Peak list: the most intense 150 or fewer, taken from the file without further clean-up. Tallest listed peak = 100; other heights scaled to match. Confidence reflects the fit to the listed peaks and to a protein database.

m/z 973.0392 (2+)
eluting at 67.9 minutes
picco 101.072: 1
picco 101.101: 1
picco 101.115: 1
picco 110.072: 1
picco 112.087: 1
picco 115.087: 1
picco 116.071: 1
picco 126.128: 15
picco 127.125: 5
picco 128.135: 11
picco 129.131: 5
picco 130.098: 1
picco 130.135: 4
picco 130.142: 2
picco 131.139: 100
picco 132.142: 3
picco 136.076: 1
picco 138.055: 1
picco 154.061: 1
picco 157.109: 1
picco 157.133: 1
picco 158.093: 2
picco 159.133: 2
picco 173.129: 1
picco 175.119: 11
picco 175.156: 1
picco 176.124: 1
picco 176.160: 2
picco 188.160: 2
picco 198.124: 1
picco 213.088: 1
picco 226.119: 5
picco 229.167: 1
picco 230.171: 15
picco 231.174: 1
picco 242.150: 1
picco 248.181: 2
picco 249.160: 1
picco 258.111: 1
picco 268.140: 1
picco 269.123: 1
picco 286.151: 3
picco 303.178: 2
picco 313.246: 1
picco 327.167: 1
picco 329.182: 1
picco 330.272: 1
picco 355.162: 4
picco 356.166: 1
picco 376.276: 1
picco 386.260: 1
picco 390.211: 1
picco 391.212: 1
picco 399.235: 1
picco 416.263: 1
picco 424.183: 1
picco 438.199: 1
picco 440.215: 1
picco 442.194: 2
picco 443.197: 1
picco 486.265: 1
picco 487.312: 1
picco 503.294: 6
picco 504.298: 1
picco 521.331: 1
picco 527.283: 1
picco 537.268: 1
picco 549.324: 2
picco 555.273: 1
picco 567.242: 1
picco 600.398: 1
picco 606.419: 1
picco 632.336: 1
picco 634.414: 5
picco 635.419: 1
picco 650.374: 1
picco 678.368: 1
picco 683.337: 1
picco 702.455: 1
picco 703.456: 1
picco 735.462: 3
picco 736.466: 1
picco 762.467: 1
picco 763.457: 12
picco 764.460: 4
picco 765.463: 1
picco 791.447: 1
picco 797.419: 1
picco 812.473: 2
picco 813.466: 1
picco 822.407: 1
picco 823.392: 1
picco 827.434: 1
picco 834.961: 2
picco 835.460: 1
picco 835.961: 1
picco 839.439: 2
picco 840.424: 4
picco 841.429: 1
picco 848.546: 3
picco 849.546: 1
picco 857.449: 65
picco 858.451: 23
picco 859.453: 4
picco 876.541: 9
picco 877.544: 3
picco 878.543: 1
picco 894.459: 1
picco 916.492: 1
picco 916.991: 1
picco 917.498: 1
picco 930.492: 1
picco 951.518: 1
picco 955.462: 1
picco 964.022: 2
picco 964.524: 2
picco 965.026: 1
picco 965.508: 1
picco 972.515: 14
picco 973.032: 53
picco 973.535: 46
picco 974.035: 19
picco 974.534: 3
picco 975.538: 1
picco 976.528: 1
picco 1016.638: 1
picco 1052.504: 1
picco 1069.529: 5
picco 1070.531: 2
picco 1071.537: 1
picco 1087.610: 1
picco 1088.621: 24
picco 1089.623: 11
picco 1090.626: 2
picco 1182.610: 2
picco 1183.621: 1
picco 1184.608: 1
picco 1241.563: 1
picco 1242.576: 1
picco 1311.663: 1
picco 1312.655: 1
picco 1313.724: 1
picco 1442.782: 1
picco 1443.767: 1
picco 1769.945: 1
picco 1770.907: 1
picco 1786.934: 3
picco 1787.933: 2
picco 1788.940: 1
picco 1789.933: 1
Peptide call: LYK[TMT6plex]ELPDPQESIQR (almost certain)
Chemical formula: C84[13C]4H142N21[15N]O27
Calculated monoisotopic mass: 1944.0519 Da
Mass error: +6.1 ppm
Backbone bonds with an ion: 11 of 13
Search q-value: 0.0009
Protein: Serotransferrin (TF, Q29443)
Order not shown by the fragments: P6-D7, P8-Q9
Ions assigned: 101.072 is immonium Q; 112.087 is immonium R-NH3; 126.128 is reporter ion; 127.125 is reporter ion; 128.135 is reporter ion; 129.131 is reporter ion; 130.135 is reporter ion; 130.142 is reporter ion; 131.139 is reporter ion; 132.142 is reporter ion isotope; 136.076 is immonium Y; 157.109 is y1-H2O; 158.093 is y1-NH3; 175.119 is y1; 176.124 is y1 isotope; 198.124 is internal PQ-CO; 213.088 is internal PD; 226.119 is internal PQ; 230.171 is whole tag; 231.174 is whole tag isotope; 242.150 is internal IQ; 249.160 is a2; 258.111 is internal QE; 286.151 is y2-NH3; 303.178 is y2; 329.182 is internal SIQ; 355.162 is internal PQE; 356.166 is internal PQE isotope; 399.235 is y3-NH3; 416.263 is y3; 438.199 is internal PDPQ; 442.194 is internal PQES; 443.197 is internal PQES isotope; 486.265 is y4-NH3; 487.312 is internal K[TMT6plex]E; 503.294 is y4; 504.298 is y4 isotope; 521.331 is internal YK[TMT6plex]; 567.242 is internal PDPQE; 606.419 is a3; 632.336 is y5; 634.414 is b3; 635.419 is b3 isotope; 650.374 is internal YK[TMT6plex]E; 683.337 is internal PQESIQ; 735.462 is a4; 736.466 is a4 isotope; 763.457 is b4; 764.460 is b4 isotope; 765.463 is b4 2nd isotope; 834.961 is y12²⁺; 835.460 is y12²⁺ isotope; 835.961 is y12²⁺ 2nd isotope; 839.439 is y7-H2O; 840.424 is y7-NH3; 841.429 is y7-NH3 isotope; 848.546 is a5; 849.546 is a5 isotope; 857.449 is y7; 858.451 is y7 isotope; 859.453 is y7 2nd isotope; 876.541 is b5; 877.544 is b5 isotope; 878.543 is b5 2nd isotope; 916.492 is y13²⁺; 916.991 is y13²⁺ isotope; 917.498 is y13²⁺ 2nd isotope; 964.022 is p-H2O²⁺; 964.524 is p-H2O²⁺ isotope; 965.026 is p-H2O²⁺ 2nd isotope; 973.032 is p²⁺; 973.535 is p²⁺ isotope; 974.035 is p²⁺ 2nd isotope; 974.534 is p²⁺ 3rd isotope; 1052.504 is y9-NH3; 1069.529 is y9; 1070.531 is y9 isotope; 1071.537 is y9 2nd isotope; 1088.621 is b7; 1089.623 is b7 isotope; 1090.626 is b7 2nd isotope; 1182.610 is y10; 1183.621 is y10 isotope; 1311.663 is y11; 1313.724 is b9; 1442.782 is b10

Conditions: In terms of species, the sample is from Bos taurus. Sample details: material: serum. Digest: trypsin. MS/MS acquired on Q Exactive.